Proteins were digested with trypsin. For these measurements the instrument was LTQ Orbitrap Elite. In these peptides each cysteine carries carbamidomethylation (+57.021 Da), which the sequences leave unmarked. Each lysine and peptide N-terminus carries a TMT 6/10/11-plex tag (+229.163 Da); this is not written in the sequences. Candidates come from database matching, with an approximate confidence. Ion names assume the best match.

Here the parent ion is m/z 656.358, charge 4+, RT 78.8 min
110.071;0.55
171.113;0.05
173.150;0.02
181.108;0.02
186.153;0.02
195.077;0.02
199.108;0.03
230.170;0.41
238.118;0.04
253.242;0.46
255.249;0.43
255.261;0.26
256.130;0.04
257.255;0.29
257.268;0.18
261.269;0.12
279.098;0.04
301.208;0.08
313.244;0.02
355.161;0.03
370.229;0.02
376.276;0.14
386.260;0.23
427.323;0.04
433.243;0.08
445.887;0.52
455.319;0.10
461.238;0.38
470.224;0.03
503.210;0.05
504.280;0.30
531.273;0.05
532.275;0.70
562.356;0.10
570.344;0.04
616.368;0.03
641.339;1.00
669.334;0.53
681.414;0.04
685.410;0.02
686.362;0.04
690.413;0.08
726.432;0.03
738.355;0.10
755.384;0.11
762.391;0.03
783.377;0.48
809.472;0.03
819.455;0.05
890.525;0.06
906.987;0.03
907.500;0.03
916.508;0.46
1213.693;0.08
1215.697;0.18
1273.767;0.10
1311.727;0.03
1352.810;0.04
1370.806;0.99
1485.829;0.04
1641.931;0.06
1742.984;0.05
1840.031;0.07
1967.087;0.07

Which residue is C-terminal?
Lysine, symbol K.

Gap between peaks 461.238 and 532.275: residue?
The two peaks differ by 71.037; this matches alanine (A), residue mass 71.037.

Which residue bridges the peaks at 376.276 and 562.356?
The difference is 186.080, which corresponds to tryptophan (W), residue mass 186.079.

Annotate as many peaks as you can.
{"y1 +K": 376.276, "y2 +W": 562.356, "y3 +Q": 690.413, "y4 +E": 819.455, "y5 +P": 916.508, "y6 +K": 1273.767, "y10": 1641.931, "y11 +T": 1742.984, "y12 +P": 1840.031, "b1 +A": 301.208, "b2 +C": 461.238, "b3 +A": 532.275, "b4 +H": 669.334, "b5 +N": 783.377, "y7-H2O": 1352.810, "a2": 433.243, "a3": 504.280, "a4": 641.339, "a5": 755.384, "internal PT-CO": 171.113, "internal PT": 199.108, "internal PTG-H2O": 238.118, "internal PTG": 256.130, "internal PEQ": 355.161, "internal PK-CO": 427.323, "internal PK": 455.319, "internal PTGVD": 470.224, "internal DPK": 570.344, "internal PKPE": 681.414, "internal PKPEQ": 809.472, "immonium H": 110.071, "whole tag": 230.170}

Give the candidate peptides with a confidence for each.
ACAHNPTGVDPKPEQWK (confidence 99%)

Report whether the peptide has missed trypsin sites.
None were missed.

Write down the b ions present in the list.
b1, b2, b3, b4 and b5.

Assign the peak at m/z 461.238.
The signal at m/z 461.238 is annotated b2: the first 2 residues (AC), charge 1+.